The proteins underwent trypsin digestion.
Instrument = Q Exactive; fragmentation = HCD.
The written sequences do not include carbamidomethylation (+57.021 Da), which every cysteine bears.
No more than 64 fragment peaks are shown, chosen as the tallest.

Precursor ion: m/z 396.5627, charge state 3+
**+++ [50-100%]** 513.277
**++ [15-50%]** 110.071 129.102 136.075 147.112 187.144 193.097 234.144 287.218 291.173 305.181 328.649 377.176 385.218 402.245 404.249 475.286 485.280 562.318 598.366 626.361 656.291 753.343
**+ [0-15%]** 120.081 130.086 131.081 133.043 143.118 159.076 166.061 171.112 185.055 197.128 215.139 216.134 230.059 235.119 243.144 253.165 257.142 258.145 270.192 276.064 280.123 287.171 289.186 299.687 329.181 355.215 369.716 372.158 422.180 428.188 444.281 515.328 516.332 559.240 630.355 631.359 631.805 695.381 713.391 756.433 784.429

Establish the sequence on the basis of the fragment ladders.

The precursor, m/z 396.5627 with charge state 3+, has neutral mass 1186.666 Da.

The y series goes from the C-terminus, and its starting value is water plus a proton (19.018):
y1 147.112: +128.094 = K
y2 234.144: +87.032 = S
y3 305.181: +71.037 = A
y4 404.249: +99.068 = V
y5 475.286: +71.037 = A
y6 562.318: +87.032 = S
Delta (MH+ - last y): 625.36 = a stretch that the mass alone does not identify

b ions read from the N-terminal end; the starting point is a proton (1.007):
b2 270.192: +269.185 = a mass that would fit L/I + R
b3 385.218: +115.026 = D
b4 513.277: +128.059 = Q
b5 626.361: +113.084 = L/I
b6 713.391: +87.030 = S
b7 784.429: +71.038 = A

That gives (269.185 Da)DQLSAVASK; these steps do not settle the rest. Leu and Ile weigh the same, so both are written L.

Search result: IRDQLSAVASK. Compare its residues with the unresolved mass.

Gap 269.185 -> IR (269.185)
Its calculated mass is 1186.667 Da, and the precursor gives 1186.666.

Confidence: confident, 99%
Ion assignments:
m/z 129.102: y1-H2O
m/z 130.086: y1-NH3
m/z 131.081: SA-CO internal
m/z 143.118: AV-CO internal
m/z 147.112: y1
m/z 159.076: SA internal
m/z 171.112: AV internal
m/z 216.134: y2-H2O
m/z 234.144: y2
m/z 253.165: b2-NH3
m/z 257.142: b4 2+
m/z 258.145: SAV internal
m/z 270.192: b2
m/z 287.171: y3-H2O
m/z 305.181: y3
m/z 329.181: QLS internal
m/z 385.218: b3
m/z 404.249: y4
m/z 475.286: y5
m/z 485.280: a4
m/z 513.277: b4
m/z 562.318: y6
m/z 598.366: a5
m/z 626.361: b5
m/z 695.381: b6-H2O
m/z 713.391: b6
m/z 756.433: a7
m/z 784.429: b7
Probable second peptide in the scan: GYTLPPHCSR/3 at m/z 396.53, with y3 422.180, y4 559.240, y5 656.291, y6 753.343